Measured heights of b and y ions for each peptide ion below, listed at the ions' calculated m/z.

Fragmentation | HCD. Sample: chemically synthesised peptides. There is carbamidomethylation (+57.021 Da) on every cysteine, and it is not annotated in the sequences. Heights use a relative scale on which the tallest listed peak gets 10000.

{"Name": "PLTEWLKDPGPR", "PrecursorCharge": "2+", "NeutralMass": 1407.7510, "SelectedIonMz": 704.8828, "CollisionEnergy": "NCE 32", "mz_array": [426.246,983.520,211.144,441.234,968.531,627.314,782.452,1198.621,312.192,740.398,599.814,669.368,1097.574,175.119,541.273,868.493], "intensity_array": [10000,1801,700,700,600,500,500,500,400,400,300,300,300,200,200,100], "annotation": ["y_4","b_8","b_2","b_4","y_8","b_5","y_7","y_10","b_3","b_6","y_10^2+","y_6","y_9","y_1","y_5","b_7"]}

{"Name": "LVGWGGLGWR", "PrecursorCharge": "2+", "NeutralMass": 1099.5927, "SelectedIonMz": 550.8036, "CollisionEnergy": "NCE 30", "mz_array": [888.448,645.347,213.160,831.426,270.181,588.325,987.516,418.220,175.119,416.217,494.262,531.304,456.261], "intensity_array": [10000,4099,2000,1000,700,700,700,500,300,200,200,200,100], "annotation": ["y_8","y_6","b_2","y_7","b_3","y_5","y_9","y_3","y_1","y_7^2+","y_9^2+","y_4","b_4"]}

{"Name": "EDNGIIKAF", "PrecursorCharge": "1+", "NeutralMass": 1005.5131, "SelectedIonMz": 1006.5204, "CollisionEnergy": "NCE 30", "mz_array": [416.141,365.218,529.225,841.441,478.302,642.309,762.451], "intensity_array": [10000,9502,8701,7002,4099,2000,1400], "annotation": ["b_4","y_3","b_5","b_8","y_4","b_6","y_7"]}

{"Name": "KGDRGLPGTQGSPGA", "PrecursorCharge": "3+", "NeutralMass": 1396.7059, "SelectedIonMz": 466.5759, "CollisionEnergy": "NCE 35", "mz_array": [244.129,577.799,534.283,505.773,627.357,441.743,654.836,882.479,391.219,781.432,147.076,314.182,331.161,362.709,514.273], "intensity_array": [10000,3201,2600,1200,1200,1000,400,400,300,300,200,200,200,100,100], "annotation": ["y_3","b_12^2+","b_11^2+","b_10^2+","b_6","b_9^2+","b_14^2+","b_9","b_8^2+","b_8","y_2","b_6^2+","y_4","b_7^2+","b_5"]}

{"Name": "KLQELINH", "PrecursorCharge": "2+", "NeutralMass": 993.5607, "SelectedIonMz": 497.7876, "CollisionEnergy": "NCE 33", "mz_array": [156.077,270.120,866.473,496.288,753.389,625.330,242.186,383.204,725.456,612.372,370.245,839.499], "intensity_array": [10000,5934,2187,1718,1718,1562,1406,1406,1406,1250,1094,781], "annotation": ["y_1","y_2","y_7","y_4","y_6","y_5","b_2","y_3","b_6","b_5","b_3","b_7"]}

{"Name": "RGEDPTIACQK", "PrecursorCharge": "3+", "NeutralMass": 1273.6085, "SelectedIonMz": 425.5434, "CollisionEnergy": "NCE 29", "mz_array": [458.199,506.239,619.323,656.300,435.202,555.252,275.171,343.172,720.371,147.113,310.165,328.654,253.623,278.130,409.215,769.384,229.603], "intensity_array": [10000,7900,4199,3401,2300,1600,1000,900,700,500,400,400,300,300,200,200,100], "annotation": ["b_4","y_4","y_5","b_6","y_3","b_5","y_2","b_3","y_6","y_1","y_5^2+","b_6^2+","y_4^2+","b_5^2+","y_7^2+","b_7","b_4^2+"]}

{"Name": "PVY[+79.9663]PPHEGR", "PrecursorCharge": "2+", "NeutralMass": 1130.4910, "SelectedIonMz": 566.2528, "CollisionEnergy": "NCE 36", "mz_array": [692.347,197.128,440.158,346.677,935.377,595.295,232.140,468.192,1034.446,298.151,498.242,361.183,175.119,249.625,517.726,537.211,900.365], "intensity_array": [10000,4500,3999,3799,3401,2900,1500,1400,1100,800,800,600,400,400,200,200,100], "annotation": ["y_6","b_2","b_3","y_6^2+","y_7","y_5","y_2","y_7^2+","y_8","y_5^2+","y_4","y_3","y_1","y_4^2+","y_8^2+","b_4","b_7"]}

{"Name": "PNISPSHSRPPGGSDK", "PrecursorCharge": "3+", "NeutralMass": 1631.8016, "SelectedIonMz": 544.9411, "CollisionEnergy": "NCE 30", "mz_array": [611.302,654.818,212.103,768.382,711.360,325.187,562.776,147.113,657.320,519.260,412.219,743.855,900.453,1221.597,450.730,488.752,1037.512,1124.544,1308.629], "intensity_array": [10000,9600,6602,6201,5498,1400,1100,1000,1000,900,800,800,700,600,300,300,300,300,100], "annotation": ["y_12^2+","y_13^2+","b_2","y_15^2+","y_14^2+","b_3","y_11^2+","y_1","y_7","y_10^2+","b_4","b_15^2+","y_9","y_12","y_9^2+","b_9^2+","y_10","y_11","y_13"]}

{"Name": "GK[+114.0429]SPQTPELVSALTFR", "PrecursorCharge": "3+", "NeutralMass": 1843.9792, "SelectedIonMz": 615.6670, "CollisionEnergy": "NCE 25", "mz_array": [694.388,566.822,793.457,713.358,607.356,536.319,1132.636,526.772,939.453,1052.537,906.541,423.235,387.199,612.310,300.167,576.306,729.901,617.346,470.230,773.417,322.187,357.182,619.822,655.341,397.232,1151.605,175.119,306.659,711.883], "intensity_array": [10000,5498,4800,3301,3201,2600,2100,1899,1899,1899,1801,1700,1500,1500,1200,1200,900,800,700,700,500,500,500,500,400,400,300,300,300], "annotation": ["y_6","y_10^2+","y_7","b_6","y_5","y_4","y_10","b_9^2+","b_8","b_9","y_8","y_3","b_3","b_5","b_2","b_10^2+","y_13^2+","y_11^2+","b_8^2+","y_14^2+","y_2","b_6^2+","b_11^2+","b_12^2+","y_7^2+","b_10","y_1","b_5^2+","b_13^2+"]}